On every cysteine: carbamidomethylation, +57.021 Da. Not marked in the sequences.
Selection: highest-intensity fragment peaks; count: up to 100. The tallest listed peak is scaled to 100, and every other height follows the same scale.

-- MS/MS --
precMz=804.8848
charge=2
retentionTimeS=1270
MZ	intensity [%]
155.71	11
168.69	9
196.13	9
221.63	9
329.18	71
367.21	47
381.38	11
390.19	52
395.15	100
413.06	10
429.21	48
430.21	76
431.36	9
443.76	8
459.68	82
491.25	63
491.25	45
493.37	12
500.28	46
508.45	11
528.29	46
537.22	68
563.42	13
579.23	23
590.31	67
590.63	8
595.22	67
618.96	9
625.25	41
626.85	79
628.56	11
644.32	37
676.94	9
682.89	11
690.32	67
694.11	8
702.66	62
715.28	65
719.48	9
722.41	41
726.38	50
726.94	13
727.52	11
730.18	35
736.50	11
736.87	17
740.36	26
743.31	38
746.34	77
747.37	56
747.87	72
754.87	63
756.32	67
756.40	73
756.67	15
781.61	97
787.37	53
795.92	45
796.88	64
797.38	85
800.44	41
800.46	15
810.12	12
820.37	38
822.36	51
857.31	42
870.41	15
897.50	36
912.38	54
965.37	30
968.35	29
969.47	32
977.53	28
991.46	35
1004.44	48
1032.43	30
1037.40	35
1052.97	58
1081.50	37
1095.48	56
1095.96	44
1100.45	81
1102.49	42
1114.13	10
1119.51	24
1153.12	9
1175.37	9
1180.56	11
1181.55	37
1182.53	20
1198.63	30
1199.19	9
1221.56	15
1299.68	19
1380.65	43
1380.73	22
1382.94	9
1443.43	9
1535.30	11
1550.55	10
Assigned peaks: 390.19 [y3], 429.21 [b4], 491.25 [y4], 528.29 [b5], 590.31 [y5], 690.32 [y12++], 800.44 [y7], 1081.50 [y9], 1180.56 [y10]
Peptide: TQAQVNS(+79.97)PIVTENK - 90%
Modified residues: phosphorylation on S7
Calculated mass: 1607.7556 Da
Bond coverage: 7 of 13
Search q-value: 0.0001
Taxon: Homo sapiens
Order taken from the database: T1-Q2, A3-Q4, N6-S7, P8-I9, E12-K14

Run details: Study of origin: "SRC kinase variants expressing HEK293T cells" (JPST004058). The sample originates from Homo sapiens. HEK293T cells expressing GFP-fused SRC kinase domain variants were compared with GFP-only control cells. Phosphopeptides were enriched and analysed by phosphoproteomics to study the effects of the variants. The sample: strain: HEK293T; material: cell lysate; extract: TiO2 phosphopeptide enrichment. Digestion: trypsin.